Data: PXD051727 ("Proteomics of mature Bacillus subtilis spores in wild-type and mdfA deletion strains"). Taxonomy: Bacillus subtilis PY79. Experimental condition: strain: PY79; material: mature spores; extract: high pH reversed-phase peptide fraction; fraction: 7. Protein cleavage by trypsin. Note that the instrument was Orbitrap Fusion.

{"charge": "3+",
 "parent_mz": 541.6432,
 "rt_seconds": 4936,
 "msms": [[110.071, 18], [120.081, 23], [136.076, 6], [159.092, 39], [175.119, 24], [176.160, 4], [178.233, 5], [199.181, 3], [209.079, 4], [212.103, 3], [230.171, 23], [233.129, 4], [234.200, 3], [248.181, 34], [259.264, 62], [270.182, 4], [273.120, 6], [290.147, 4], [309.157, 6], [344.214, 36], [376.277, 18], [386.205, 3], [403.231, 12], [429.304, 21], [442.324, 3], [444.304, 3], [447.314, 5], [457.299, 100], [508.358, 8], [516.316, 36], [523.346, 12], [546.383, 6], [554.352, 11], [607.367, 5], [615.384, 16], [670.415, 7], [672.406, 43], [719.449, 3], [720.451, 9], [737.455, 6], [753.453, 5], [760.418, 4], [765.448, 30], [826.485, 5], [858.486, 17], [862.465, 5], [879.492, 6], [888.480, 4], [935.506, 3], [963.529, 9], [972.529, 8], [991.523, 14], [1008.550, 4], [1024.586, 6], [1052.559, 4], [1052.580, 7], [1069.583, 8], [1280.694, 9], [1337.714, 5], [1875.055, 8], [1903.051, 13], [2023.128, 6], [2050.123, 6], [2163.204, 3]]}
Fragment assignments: y1 +R = 175.119, y2 +D = 290.147, y3 +L = 403.231, y4 +L = 516.316, y5 +V = 615.384, y6 +G = 672.406, y7 +W = 858.486, y8 +N = 972.529, y9 +P = 1069.583, b1 +(tmt)-N = 344.214, b2 +L = 457.299, b3 +P = 554.352, b5 +PN = 765.448, b7 +WG = 1008.550, y2-NH3 = 273.120, y3-NH3 = 386.205, y9-NH3 = 1052.559, b7-NH3 = 991.523, a2 = 429.304, a5 = 737.455, internal PN = 212.103, internal GVL = 270.182, internal PPN = 309.157, Imm-W = 159.092, tag ion = 230.171
Match: (tmt)-NLPPNWGVLLDR
Estimated probability: 99%
PTMs: a TMT 6/10/11-plex tag on the N-terminus | Elemental formula: C72[13C]4H120N19[15N]O19 | Calculated mass: 1621.9143 Da | Matched intensity: 58% | Backbone bonds with an ion: 11 of 11 | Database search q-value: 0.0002 | Source protein: Putative sporulation hydrolase CotR (cotR, O06996) | Protein's organism: Bacillus subtilis | Neutral mass: 1621.908 Da